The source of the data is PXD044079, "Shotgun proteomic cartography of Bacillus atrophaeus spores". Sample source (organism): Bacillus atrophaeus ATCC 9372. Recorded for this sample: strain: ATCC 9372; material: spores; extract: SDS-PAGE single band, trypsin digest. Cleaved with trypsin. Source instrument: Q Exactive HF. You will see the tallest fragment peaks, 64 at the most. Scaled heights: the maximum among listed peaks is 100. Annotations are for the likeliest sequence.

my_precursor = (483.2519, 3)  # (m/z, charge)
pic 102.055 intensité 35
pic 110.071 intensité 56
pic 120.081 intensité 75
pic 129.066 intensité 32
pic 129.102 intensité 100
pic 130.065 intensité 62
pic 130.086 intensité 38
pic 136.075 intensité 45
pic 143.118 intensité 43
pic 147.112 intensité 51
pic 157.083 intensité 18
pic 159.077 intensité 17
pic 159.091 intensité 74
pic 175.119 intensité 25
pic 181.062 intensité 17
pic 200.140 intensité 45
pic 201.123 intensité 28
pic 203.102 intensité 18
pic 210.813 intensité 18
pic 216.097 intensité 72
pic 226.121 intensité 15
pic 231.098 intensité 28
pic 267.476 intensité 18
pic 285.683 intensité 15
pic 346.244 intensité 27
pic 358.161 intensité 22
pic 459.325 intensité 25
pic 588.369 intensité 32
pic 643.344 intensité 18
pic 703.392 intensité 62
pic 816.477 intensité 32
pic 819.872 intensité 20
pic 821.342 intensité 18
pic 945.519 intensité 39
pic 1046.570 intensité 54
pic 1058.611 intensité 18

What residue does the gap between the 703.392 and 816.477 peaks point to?
The step is 113.085; leucine or isoleucine (L/I) has residue mass 113.084 and matches it.

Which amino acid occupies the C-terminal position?
K, lysine.

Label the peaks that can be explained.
{"147.112": "y1 +K", "346.244": "y3 +AK", "459.325": "y4 +I", "588.369": "y5 +E", "703.392": "y6 +D", "816.477": "y7 +I", "945.519": "y8 +E", "1046.570": "y9 +T", "216.097": "b2 +TN", "129.102": "y1-18", "130.086": "y1-17", "285.683": "y5-18^2", "358.161": "int(EID)", "102.055": "immonium E", "159.091": "immonium W"}

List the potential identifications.
- TNWTEIDEIAKK - very strong, 99%

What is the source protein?
inositol-phosphate phosphatase (BATR1942_05110, A0ABM5LVY5), residues 2 to 13.

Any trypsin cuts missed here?
The number of missed sites is 1: after K11.

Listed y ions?
y1, y3, y4, y5, y6, y7, y8 and y9.

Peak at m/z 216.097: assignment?
m/z 216.097 = b2; the first 2 residues (TN), charge 1+.